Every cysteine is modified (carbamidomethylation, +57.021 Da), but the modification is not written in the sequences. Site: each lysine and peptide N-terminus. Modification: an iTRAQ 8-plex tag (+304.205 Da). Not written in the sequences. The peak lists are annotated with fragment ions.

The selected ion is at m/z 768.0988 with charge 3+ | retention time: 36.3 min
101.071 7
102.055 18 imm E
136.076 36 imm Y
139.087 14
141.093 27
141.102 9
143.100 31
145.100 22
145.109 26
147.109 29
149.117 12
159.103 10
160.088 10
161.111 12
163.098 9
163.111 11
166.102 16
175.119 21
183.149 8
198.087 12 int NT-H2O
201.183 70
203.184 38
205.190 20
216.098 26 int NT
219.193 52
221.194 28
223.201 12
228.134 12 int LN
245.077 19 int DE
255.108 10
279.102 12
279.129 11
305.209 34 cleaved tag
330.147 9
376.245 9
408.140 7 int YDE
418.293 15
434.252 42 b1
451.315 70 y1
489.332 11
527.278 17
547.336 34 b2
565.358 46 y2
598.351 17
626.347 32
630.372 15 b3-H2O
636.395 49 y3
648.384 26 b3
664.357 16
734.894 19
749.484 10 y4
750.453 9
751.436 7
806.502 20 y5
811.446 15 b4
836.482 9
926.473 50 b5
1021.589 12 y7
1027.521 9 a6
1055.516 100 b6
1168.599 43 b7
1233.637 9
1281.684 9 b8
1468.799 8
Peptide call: ELTYDEILNTGLANK 0.99
Mods: only the fixed ones; Calculated mass: 2301.2678 Da; Intensity explained: 50%; Protein's organism: Microcystis aeruginosa; Stretches of unproven order: N9-T10

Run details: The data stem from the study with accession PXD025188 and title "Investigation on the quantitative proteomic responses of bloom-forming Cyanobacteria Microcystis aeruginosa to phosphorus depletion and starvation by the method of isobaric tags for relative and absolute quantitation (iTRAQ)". Origin (species): Microcystis aeruginosa. The sample: strain: FACHB-905; material: cells; medium: BG-11 with varied phosphorus; time: 7 days; mixed conditions: phosphorus 5.4 mg/L (2 replicates), 0.054 mg/L (3 replicates), 0 mg/L (3 replicates); fraction: SCX fraction 5. Proteins were proteolysed with trypsin. Peptides were fragmented with HCD and the spectra were recorded on Q Exactive HF.